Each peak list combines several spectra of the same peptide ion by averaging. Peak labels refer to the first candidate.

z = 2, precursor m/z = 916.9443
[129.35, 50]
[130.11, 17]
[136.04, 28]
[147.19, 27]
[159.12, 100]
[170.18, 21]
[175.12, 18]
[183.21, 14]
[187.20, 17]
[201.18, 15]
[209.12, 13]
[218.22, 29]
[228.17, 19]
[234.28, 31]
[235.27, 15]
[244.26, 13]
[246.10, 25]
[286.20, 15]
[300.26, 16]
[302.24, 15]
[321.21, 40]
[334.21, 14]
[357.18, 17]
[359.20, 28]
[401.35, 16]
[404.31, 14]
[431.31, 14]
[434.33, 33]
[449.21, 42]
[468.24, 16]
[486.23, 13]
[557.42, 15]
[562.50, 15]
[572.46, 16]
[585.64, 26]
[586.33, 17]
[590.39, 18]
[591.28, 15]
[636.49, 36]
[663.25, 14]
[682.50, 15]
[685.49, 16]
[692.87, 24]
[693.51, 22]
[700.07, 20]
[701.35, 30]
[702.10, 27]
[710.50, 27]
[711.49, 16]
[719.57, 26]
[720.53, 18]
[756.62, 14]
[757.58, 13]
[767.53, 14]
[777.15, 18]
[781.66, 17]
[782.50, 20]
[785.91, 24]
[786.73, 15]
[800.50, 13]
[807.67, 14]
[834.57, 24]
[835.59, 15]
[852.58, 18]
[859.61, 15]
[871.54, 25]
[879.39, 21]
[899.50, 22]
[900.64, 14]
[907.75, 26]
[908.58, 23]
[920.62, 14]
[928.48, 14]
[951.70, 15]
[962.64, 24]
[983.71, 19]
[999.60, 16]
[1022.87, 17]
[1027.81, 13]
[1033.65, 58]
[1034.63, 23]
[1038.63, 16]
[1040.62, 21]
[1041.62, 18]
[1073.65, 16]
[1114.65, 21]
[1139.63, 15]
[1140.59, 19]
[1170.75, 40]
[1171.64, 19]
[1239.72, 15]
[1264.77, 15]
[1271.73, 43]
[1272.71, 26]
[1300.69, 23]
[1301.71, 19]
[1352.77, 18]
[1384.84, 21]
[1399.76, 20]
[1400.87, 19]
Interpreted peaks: 129.35 -> y1-H2O, 147.19 -> y1, 159.12 -> immonium W, 234.28 -> y2, 321.21 -> y3, 431.31 -> b3-H2O, 434.33 -> y4, 449.21 -> b3, 562.50 -> b4, 572.46 -> y6-H2O, 590.39 -> y6, 636.49 -> y12++, 719.57 -> y7, 782.50 -> b6-H2O, 800.50 -> b6, 834.57 -> y8, 835.59 -> y8 isotope, 859.61 -> y15++, 871.54 -> b7, 962.64 -> y9, 999.60 -> b8, 1033.65 -> y10, 1034.63 -> y10 isotope, 1114.65 -> b9, 1170.75 -> y11, 1171.64 -> y11 isotope, 1271.73 -> y12, 1272.71 -> y12 isotope, 1300.69 -> b11, 1301.71 -> b11 isotope, 1384.84 -> y13, 1399.76 -> b12, 1400.87 -> b12 isotope
Ranking:
1. DFWLTHAQDEGVLSSK (almost certain, 99%)
Chemical formula: C82H121N21O27
Calculated mass: 1831.8741 Da
Intensity explained: 44%
Backbone bonds with an ion: 14 of 15

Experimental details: organism=Zea mays. Peptide fragmentation: HCD. Fragment tolerance: 0.5 m/z.